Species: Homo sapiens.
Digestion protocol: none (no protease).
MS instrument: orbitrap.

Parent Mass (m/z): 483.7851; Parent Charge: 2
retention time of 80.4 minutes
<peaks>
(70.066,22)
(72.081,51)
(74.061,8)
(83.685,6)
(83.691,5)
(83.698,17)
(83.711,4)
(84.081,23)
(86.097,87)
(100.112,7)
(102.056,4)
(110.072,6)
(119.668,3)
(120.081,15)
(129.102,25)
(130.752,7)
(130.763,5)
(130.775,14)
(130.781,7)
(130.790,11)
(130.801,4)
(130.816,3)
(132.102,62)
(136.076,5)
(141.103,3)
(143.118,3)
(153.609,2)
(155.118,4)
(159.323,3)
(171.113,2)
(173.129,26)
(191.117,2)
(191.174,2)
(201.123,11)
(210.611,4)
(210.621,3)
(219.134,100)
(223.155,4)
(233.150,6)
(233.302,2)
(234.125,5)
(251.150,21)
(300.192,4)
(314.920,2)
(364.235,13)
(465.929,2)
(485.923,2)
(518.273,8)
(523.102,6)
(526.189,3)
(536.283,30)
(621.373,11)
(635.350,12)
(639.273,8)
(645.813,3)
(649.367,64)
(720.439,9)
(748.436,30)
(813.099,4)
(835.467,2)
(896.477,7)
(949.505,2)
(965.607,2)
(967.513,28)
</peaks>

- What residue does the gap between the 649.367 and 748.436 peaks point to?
  A residue mass of 99.068, that of valine (V), matches the observed gap of 99.069.

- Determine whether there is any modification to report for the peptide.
  No modification to report.

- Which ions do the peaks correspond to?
  y1	132.10
y2	219.13
b2	251.15
b3	364.24
b5	536.28
b6	649.37
b7	748.44
b8	835.47
y2-H2O	201.12
y3-H2O	300.19
b5-H2O	518.27
a2	223.16
a6	621.37
a7	720.44
internal IG-CO	143.12
internal IG	171.11
immonium V	72.08
immonium L/I	86.10
immonium H	110.07

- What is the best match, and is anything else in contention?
  1) LHIGDIVSL (high, 99%)

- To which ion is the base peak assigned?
  At m/z 219.134 the ion is y2, which denotes the last 2 residues (SL), charge 1+.